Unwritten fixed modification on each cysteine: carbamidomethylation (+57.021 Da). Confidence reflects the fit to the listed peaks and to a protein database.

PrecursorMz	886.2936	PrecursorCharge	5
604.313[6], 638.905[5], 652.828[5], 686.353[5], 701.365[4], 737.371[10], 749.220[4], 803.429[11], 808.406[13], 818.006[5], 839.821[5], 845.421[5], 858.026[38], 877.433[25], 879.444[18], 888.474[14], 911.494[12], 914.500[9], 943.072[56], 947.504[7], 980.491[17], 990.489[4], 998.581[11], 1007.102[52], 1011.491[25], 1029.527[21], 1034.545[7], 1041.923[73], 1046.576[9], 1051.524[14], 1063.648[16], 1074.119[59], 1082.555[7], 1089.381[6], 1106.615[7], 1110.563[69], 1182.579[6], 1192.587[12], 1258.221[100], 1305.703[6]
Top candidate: LAEATM(+15.99)HLQVPPPPVESVPEYIQIGPVLEHRPLLTASLLR
Conf.: 90%
Alternative assignments: nothing close
Calculated monoisotopic mass: 4426.4087 Da | Explained intensity: 60% | Source protein: Cleft lip and palate transmembrane protein 1 (Clptm1) protein (TGRH88_003160, A0A7J6KE57) | Position in protein: 194-233 | Observed mass: 4426.432 Da
Fragment assignments:
b11²⁺	604.31
y11²⁺	638.91
b12²⁺	652.83
b13²⁺	701.37
y15²⁺	858.03
y17²⁺	943.07
y18-NH3²⁺	998.58
y18²⁺	1007.10
b9	1011.49
y28³⁺	1041.92
y19²⁺	1063.65
y30³⁺	1106.62
b10	1110.56
y22²⁺	1258.22

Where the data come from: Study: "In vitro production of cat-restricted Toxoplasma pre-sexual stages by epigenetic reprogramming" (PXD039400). Organisms in this study: Homo sapiens and Toxoplasma gondii RH. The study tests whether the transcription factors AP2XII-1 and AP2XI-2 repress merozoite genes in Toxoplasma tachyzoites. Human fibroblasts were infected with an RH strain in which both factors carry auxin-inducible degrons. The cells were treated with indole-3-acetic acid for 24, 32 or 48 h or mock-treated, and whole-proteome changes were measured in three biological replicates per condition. Recorded for this sample: strain: RH AP2XII-1 mAID / AP2XI-2 mAID; material: infected human foreskin fibroblast cells; genotype: AP2XII-1 and AP2XI-2 conditional double knockdown (auxin-inducible degron); treatment: indole-3-acetic acid (AP2 depletion); time: 48 h; medium: DMEM with 10% fetal bovine serum. Protein digestion was performed with trypsin. Which instrument? Q Exactive HF.